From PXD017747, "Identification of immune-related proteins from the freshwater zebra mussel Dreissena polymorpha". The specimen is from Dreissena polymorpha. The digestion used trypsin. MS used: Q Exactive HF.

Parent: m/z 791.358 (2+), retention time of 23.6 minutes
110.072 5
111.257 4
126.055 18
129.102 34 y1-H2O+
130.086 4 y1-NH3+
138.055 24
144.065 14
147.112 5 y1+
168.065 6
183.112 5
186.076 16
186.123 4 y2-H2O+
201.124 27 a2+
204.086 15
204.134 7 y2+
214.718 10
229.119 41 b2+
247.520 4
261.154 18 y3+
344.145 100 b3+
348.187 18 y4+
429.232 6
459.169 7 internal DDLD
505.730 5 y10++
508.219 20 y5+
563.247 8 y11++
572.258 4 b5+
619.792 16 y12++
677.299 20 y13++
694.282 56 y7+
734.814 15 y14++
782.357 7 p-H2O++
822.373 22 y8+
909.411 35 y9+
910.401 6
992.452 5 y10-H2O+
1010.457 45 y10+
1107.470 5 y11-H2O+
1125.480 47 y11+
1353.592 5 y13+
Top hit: LDDLDTSKGEC(cam)SGGK (confidence 99%)
Explained intensity: 82%
Source protein: Superoxide dismutase copper/zinc binding domain-containing protein (DPMN_117744, A0A9D4JL19)
Position in protein: 63-77
Organism: Dreissena polymorpha
Neutral mass: 1580.701 Da
Residues whose order the peaks leave open: G9-E10